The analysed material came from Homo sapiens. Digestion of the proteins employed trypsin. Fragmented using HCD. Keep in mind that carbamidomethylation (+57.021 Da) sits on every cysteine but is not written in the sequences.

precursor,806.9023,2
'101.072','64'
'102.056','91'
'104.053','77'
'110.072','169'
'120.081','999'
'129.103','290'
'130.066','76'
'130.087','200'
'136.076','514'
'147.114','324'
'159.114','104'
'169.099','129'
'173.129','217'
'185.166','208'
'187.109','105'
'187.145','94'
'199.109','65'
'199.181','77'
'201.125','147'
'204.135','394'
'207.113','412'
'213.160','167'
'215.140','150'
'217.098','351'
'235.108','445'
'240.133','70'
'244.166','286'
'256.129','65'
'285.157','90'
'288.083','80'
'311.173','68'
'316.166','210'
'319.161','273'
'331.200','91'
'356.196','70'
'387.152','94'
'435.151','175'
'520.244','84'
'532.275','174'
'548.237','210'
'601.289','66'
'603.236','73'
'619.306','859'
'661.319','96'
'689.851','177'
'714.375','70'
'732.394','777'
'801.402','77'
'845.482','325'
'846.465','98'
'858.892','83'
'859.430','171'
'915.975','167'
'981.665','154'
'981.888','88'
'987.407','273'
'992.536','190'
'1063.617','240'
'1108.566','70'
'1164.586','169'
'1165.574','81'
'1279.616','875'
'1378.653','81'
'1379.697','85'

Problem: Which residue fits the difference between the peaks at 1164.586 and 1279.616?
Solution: Subtraction gives 115.030, which matches the residue mass of asparagine (N) with deamidation (115.027).

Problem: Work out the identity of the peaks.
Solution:
120.081	imm(F)
129.103	y1-H2O
130.087	y1-NH3
147.114	y1
173.129	int(IS-CO)
187.109	y2-NH3
201.125	int(IS)
204.135	y2
207.113	a2
217.098	b2-H2O
235.108	b2
288.083	int(N[Deamidated]GD)
316.166	b3-H2O
319.161	y3
387.152	int(VN[Deamidated]GD)
435.151	int(N[Deamidated]GDF)
532.275	y5
601.289	y6-H2O
603.236	b6-H2O
619.306	y6
689.851	y13^2
714.375	y7-H2O
732.394	y7
845.482	y8
992.536	y9
1164.586	y11
1279.616	y12

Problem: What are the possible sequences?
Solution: FSVN[Deamidated]GDFIISNVDGK [firm]

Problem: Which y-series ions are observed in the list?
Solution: y1, y2, y3, y5, y6, y7, y8, y9, y11, y12 and y13.